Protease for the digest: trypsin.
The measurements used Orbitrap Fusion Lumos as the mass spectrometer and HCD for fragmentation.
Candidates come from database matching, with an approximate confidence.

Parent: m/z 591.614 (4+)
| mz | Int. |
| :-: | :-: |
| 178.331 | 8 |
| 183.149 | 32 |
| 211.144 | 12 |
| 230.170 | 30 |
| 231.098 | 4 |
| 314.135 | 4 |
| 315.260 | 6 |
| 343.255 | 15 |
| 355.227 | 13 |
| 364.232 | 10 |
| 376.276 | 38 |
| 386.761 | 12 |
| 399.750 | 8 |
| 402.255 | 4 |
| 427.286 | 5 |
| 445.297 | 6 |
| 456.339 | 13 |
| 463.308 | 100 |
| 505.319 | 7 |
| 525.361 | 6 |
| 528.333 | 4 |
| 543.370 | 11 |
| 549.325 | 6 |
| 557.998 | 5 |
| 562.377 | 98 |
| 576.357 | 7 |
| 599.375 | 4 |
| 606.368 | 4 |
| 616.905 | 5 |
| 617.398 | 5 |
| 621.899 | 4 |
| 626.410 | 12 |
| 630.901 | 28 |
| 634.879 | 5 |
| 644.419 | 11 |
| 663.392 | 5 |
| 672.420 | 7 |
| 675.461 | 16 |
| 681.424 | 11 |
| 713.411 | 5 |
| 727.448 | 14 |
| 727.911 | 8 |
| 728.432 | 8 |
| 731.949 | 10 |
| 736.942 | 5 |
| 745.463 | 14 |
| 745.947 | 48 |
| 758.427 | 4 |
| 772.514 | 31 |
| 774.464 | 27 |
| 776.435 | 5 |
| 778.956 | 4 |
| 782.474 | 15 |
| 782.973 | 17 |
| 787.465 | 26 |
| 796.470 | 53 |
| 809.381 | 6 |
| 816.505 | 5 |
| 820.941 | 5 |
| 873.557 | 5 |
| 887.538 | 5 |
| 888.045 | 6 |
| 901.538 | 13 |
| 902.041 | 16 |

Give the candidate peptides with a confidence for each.
[+229.1629]-IISTTASK[+229.1629]TETPIVSK[+229.1629], very strong, 99%

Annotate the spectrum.
y2 at 463.308, y3 at 562.377, b11^2 at 796.470, b10^2 at 745.947, y1 at 376.276, internal-PI-CO at 183.149, y5 at 772.514, cleaved tag at 230.170, b8^2 at 630.901, b11-H2O^2 at 787.465, y13-H2O^2 at 902.041, y4 at 675.461, b1 at 343.255, b5 at 745.463, b13^2 at 901.538, b2 at 456.339, internal-PI at 211.144, b4-H2O at 626.410, y5^2 at 386.761, b9^2 at 681.424, b4 at 644.419, b3 at 543.370, b9-H2O^2 at 672.420, y2-H2O at 445.297, a1 at 315.260, b3-H2O at 525.361, y6 at 873.557, b6 at 816.505, b10-H2O^2 at 736.942, internal-TE at 231.098, b8-H2O^2 at 621.899